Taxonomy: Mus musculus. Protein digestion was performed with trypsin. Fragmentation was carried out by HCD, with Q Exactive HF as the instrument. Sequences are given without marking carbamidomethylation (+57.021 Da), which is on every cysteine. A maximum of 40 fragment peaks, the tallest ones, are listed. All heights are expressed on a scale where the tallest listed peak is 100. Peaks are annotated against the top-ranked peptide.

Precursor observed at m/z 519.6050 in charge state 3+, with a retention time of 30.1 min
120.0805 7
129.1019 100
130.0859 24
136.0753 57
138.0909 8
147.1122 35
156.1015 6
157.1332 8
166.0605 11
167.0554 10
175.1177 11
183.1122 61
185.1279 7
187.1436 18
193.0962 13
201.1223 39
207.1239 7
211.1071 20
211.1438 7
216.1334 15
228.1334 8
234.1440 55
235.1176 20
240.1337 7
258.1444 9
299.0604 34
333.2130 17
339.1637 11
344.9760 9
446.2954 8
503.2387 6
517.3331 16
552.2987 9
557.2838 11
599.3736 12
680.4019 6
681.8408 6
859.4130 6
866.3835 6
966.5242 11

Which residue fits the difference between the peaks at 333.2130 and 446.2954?
The distance between the peaks is 113.0824, which fits the residue mass of leucine or isoleucine (L/I), 113.0841.

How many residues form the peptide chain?
14 residues in total.

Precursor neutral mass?
The neutral mass is 1555.793 Da, from (m/z − 1.00728) × 3.

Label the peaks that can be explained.
147.1122 is y1, 234.1440 is y2, 333.2130 is y3, 446.2954 is y4, 517.3331 is y5, 680.4019 is y6, 966.5242 is y9, 552.2987 is y10²⁺, 129.1019 is y1-H2O, 130.0859 is y1-NH3, 216.1334 is y2-H2O, 211.1071 is b2-H2O, 339.1637 is b3-H2O, 859.4130 is b8-H2O, 201.1223 is a2, 157.1332 is internal-AL-CO, 185.1279 is internal-AL, 207.1239 is internal-PH-CO, 228.1334 is internal-VQ, 235.1176 is internal-PH, 136.0753 is Y immonium

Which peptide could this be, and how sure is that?
EVQPHGQTYALVSK (99%)